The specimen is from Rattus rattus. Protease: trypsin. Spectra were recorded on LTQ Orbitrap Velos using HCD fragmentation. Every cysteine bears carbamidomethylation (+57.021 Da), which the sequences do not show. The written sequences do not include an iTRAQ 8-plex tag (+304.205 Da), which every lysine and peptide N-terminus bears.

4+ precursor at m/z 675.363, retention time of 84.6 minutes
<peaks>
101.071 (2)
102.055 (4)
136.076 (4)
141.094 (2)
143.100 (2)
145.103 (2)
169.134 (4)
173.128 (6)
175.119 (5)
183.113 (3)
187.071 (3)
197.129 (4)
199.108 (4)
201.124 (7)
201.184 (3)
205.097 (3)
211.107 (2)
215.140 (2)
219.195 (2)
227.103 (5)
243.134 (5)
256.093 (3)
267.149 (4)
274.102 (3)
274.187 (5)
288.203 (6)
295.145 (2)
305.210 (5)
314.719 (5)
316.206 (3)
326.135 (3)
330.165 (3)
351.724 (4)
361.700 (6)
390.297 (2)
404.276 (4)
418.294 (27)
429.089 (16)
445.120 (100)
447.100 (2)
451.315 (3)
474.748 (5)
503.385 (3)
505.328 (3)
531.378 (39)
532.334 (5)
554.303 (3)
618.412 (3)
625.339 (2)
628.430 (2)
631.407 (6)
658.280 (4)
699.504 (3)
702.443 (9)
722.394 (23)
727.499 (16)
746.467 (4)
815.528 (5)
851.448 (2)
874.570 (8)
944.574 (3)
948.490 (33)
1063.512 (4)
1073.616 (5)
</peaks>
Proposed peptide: LLPVFFGESIEVDPEPAHEIR (99%)
Modifications: only the fixed ones; Matched intensity: 44%; Bonds covered: 12 of 20; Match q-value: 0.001; Residues whose order the peaks leave open: F6-V12, P14-E15, H18-E19
Ion assignments:
- 102.055: immonium E
- 175.119: y1
- 256.093: internal GES-H2O
- 274.102: internal GES
- 288.203: y2
- 305.210: tag ion
- 330.165: internal ESI
- 361.700: y6++
- 390.297: a1
- 418.294: b1
- 474.748: y8++
- 503.385: a2
- 531.378: b2
- 554.303: y4
- 625.339: y5
- 628.430: b3
- 699.504: a4
- 722.394: y6
- 727.499: b4
- 874.570: b5
- 948.490: y8
- 1063.512: y9